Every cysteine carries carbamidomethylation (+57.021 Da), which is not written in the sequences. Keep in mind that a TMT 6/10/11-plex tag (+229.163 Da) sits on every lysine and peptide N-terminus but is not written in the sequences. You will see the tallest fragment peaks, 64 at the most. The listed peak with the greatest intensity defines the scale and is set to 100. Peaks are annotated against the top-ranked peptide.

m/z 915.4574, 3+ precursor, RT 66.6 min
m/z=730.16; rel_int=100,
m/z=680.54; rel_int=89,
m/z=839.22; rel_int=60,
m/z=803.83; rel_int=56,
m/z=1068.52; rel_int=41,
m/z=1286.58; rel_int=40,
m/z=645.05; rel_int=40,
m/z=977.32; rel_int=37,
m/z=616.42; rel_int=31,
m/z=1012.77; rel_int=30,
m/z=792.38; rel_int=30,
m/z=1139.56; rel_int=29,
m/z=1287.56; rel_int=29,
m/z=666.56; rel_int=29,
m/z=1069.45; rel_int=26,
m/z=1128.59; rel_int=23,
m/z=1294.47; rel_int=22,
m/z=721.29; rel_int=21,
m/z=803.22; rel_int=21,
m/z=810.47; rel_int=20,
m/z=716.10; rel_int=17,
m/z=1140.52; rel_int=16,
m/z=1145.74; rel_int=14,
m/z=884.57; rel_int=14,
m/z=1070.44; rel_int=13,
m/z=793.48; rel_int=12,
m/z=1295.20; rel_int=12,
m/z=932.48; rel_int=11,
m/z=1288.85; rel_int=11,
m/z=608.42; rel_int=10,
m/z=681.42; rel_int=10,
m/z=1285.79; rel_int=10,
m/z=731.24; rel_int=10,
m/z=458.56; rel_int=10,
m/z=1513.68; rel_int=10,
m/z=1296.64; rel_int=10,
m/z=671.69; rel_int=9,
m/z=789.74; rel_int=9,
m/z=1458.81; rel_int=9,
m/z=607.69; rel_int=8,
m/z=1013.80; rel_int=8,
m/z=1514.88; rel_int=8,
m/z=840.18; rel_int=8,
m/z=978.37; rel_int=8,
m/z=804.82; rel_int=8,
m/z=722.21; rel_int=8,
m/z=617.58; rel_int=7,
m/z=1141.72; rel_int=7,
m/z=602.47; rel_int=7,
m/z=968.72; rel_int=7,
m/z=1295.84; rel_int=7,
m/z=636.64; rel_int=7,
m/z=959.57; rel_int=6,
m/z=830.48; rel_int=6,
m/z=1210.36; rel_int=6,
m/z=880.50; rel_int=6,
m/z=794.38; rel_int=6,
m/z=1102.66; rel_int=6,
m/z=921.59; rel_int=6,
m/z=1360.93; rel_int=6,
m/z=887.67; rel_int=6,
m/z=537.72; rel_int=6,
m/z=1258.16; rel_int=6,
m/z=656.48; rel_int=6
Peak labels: 721.29 y6, 792.38 y7 +A, 921.59 y8 +E, 1068.52 y9 +F, 1139.56 y10 +A, 1286.58 y11 +F, 1513.68 y14 +GAV, 810.47 y22^3, 1102.66 b8, 616.42 b9^2 +E, 645.05 b10^2 +G, 680.54 b11^2 +A, 1458.81 b12 +V, 730.16 b12^2, 803.83 b13^2 +F, 839.22 b14^2 +A, 977.32 b16^2 +FE, 1012.77 b17^2 +A, 1285.79 b22^2, 656.48 b4-NH3, 722.21 y6 M+1, 793.48 y7 M+1, 1069.45 y9 M+1, 1140.52 y10 M+1, 1287.56 y11 M+1, 1514.88 y14 M+1
Match: SSLRENSVEGAVFAFEALCGSER
Conf.: high, 99%
Mods: only the fixed ones
Elemental formula: C114[13C]4H187N32[15N]O40S
Monoisotopic mass: 2743.3438 Da
Mass error: +2.4 ppm
Share of listed intensity explained: 66%
Backbone bonds with an ion: 12 of 22
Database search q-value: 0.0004
Protein match: AAA+ ATPase domain-containing protein (PECAL_4P05640, A0A8J2WZ47)
Observed mass: 2743.350 Da
Residues the ladder does not order: S2-V8, L18-E22

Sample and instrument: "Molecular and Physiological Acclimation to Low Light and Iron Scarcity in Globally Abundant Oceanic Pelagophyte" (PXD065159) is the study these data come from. The material is from Pelagomonas calceolata. Cell pellets lysed, proteins reduced, alkylated, trypsin digested, C18 desalted, TMT10plex labelled with pooled reference channels, five sets fractionated by high-pH C18 and analysed on an LTQ Orbitrap Velos. The sample: strain: CCMP1756; material: cells; medium: Aquil synthetic seawater; mixed conditions: iron replete, deplete and resupply at high and low light, day and night, plus pooled reference; fraction: 9. Proteins were subjected to digestion with trypsin. Instrument: LTQ Orbitrap Velos, CID. Fragment tolerance: 0.5 m/z.